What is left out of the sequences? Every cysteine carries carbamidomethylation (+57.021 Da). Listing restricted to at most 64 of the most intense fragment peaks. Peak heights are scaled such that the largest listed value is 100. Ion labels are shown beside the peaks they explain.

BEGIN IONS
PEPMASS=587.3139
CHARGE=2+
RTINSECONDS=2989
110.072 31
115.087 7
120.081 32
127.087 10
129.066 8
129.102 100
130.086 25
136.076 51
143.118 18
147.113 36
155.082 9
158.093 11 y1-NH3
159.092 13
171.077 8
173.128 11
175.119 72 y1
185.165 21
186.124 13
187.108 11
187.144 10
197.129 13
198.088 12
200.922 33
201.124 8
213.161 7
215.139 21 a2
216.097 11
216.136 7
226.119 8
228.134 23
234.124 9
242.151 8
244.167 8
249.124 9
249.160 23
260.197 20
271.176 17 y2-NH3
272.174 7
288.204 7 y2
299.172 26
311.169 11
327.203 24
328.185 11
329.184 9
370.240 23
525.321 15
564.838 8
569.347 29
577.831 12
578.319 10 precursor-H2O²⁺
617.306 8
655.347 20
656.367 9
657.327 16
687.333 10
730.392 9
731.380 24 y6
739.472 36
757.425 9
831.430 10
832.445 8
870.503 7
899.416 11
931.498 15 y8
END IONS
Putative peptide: ELSLSNNQIR [highly likely]
Modified residues: none | Chemical formula: C48H84N16O18 | Monoisotopic mass: 1172.6149 Da | Share of listed intensity explained: 16% | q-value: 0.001 | Protein: Probable hydroxyacid-oxoacid transhydrogenase, mitochondrial (GEV33_005195, A0A8J6LF28) | Protein positions: 367-376 | Taxon: Tenebrio molitor | Observed mass: 1172.613 Da | Order taken from the database: E1-L2, S3-L4, S5-Q8

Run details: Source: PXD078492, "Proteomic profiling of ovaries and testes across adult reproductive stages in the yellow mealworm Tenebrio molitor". Material from Tenebrio molitor was analysed. The sample: material: ovary; time: 1 days post-eclosion. Digest: trypsin. How were the spectra acquired? On Q Exactive HF, using HCD.